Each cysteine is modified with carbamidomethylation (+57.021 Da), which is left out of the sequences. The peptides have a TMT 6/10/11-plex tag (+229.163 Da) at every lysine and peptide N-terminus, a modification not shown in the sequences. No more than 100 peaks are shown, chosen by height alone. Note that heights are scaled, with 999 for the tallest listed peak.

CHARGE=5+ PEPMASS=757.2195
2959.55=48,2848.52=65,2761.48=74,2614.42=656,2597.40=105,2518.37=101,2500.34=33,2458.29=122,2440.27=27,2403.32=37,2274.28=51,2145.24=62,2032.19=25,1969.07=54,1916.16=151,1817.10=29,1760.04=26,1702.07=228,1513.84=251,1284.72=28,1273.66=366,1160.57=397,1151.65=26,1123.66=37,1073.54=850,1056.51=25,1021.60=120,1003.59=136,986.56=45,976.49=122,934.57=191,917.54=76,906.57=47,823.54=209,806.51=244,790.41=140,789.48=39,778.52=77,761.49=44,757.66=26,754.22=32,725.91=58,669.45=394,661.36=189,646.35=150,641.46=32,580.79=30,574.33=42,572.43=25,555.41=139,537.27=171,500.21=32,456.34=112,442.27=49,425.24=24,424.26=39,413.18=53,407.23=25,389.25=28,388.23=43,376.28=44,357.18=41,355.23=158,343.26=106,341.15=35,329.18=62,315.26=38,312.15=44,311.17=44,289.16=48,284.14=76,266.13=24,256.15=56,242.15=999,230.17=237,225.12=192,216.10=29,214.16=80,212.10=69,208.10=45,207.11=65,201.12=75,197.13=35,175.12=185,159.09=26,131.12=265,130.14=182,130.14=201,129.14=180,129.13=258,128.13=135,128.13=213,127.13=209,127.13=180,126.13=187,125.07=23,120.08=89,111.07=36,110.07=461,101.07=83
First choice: ILVNHQSFPNEENDVDKIKLDQETLR (confidence 99%)
Chemical formula: C158[13C]12H276N41[15N]3O52
Calculated monoisotopic mass: 3781.0619 Da
Bond coverage: 17 of 25
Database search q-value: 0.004
Precursor neutral mass: 3781.061 Da
Explained peaks: 175.12 is y1 | 389.25 is y3 | 646.35 is y5 | 1702.07 is y10 | 1817.10 is y11 | 1916.16 is y12 | 2145.24 is y14 | 2274.28 is y15 | 2403.32 is y16 | 2614.42 is y18 | 2761.48 is y19 | 2848.52 is y20 | 343.26 is b1 | 456.34 is b2 | 555.41 is b3 | 669.45 is b4 | 806.51 is b5 | 934.57 is b6 | 1021.60 is b7 | 2500.34 is y17-NH3 | 2597.40 is y18-NH3 | 2959.55 is y21-NH3 | 789.48 is b5-NH3 | 917.54 is b6-NH3 | 1003.59 is b7-H2O | 1151.65 is b8-NH3 | 315.26 is a1 | 641.46 is a4 | 778.52 is a5 | 906.57 is a6 | 341.15 is int(PNE) | 357.18 is int(LDQ) | 101.07 is imm(Q) | 110.07 is imm(H) | 120.08 is imm(F) | 230.17 is tag ion | 126.13 is reporter ion | 127.13 is reporter ion | 127.13 is reporter ion | 128.13 is reporter ion | 128.13 is reporter ion | 129.13 is reporter ion | 129.14 is reporter ion | 130.14 is reporter ion | 130.14 is reporter ion | 111.07 is imm(H) isotope

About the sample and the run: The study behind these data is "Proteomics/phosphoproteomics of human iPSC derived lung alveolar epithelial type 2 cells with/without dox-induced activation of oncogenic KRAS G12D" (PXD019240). Species of origin: Homo sapiens. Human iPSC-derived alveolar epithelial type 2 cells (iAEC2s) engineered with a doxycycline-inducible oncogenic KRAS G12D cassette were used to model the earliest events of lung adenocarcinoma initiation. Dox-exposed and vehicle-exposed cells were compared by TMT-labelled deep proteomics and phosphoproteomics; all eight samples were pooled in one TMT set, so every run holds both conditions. Sample details: strain: iPSC line with NKX2-1 GFP and SFTPC tdTomato reporters; material: iPSC-derived alveolar epithelial type 2 cells; genotype: doxycycline-inducible KRAS G12D in AAVS1; extract: whole proteome; tmt mix: doxycycline vs vehicle. Proteolysis: trypsin. MS/MS acquired on Q Exactive HF-X. Where isotope peaks gave a fragment's charge, it was converted to its singly charged m/z.